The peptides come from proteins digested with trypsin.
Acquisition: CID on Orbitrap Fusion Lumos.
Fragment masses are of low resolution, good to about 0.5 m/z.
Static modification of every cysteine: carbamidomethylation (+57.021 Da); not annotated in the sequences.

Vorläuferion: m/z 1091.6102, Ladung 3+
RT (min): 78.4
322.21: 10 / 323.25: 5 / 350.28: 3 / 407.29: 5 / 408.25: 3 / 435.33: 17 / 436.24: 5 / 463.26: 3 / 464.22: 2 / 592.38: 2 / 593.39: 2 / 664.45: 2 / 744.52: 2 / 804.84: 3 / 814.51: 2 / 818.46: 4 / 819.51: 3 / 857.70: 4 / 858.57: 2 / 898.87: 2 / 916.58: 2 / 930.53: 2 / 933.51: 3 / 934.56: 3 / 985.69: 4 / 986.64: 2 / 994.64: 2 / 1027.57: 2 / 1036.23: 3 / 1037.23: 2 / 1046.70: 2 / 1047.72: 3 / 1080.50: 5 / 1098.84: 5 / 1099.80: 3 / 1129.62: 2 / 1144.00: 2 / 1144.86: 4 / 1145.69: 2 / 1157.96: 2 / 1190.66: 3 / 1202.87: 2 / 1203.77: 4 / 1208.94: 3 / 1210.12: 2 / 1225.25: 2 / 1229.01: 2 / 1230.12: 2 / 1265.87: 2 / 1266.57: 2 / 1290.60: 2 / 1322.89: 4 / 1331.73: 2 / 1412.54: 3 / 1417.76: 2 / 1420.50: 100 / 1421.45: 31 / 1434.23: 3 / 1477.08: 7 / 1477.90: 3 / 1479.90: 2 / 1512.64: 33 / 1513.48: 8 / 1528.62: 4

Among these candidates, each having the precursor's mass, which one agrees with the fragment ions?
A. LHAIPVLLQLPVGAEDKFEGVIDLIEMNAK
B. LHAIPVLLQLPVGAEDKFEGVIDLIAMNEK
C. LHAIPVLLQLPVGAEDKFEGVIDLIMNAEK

Select A (LHAIPVLLQLPVGAEDKFEGVIDLIEMNAK).

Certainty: 99%
Peak annotations: 322.21 is b3 | 407.29 is a4 | 435.33 is b4 | 436.24 is b4 M+1 | 463.26 is y4 | 592.38 is y5 | 744.52 is b7 | 818.46 is y7 | 857.70 is b8 | 858.57 is b8 M+1 | 916.58 is y8-NH3 | 933.51 is y8 | 985.69 is b9 | 986.64 is b9 M+1 | 1036.23 is b19²⁺ | 1098.84 is b10 | 1099.80 is b10 M+1 | 1144.86 is y21²⁺ | 1331.73 is y12 | 1528.62 is b28²⁺